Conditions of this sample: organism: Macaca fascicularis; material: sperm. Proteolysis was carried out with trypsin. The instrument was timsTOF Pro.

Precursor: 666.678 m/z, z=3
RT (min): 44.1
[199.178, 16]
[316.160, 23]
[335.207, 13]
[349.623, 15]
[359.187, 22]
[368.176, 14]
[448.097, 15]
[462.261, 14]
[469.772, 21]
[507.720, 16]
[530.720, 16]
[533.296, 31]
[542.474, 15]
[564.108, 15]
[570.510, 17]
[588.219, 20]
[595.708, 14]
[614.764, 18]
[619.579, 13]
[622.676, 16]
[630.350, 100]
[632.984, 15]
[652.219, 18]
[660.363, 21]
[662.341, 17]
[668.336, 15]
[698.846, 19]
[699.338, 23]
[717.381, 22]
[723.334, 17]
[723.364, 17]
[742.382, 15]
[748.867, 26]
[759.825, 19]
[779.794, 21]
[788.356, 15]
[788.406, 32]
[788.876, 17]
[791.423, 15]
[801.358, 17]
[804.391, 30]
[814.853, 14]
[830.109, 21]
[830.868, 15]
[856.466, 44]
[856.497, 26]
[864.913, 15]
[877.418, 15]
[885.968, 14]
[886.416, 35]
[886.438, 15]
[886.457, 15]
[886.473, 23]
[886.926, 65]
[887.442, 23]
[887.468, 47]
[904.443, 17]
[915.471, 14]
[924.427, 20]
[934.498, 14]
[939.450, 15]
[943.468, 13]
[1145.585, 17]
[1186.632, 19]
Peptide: LLFEVHN(+0.98)IENASPATVSR [about even]; else LLFEVHNIEN(+0.98)ASPATVSR [less likely]
The doubt is over which residue is modified.
Peak identities, taking the likeliest candidate: y(4) at 462.261 | y(5) at 533.296 | y(6) at 630.350 | y(7) at 717.381 | y(7)^2+ at 359.187 | y(8) at 788.406 | y(13)^2+ at 698.846 | y(16)^2+ at 886.438 | y(15)-NH3^2+ at 804.391 | y(16)-H2O^2+ at 877.418 | a(2) at 199.178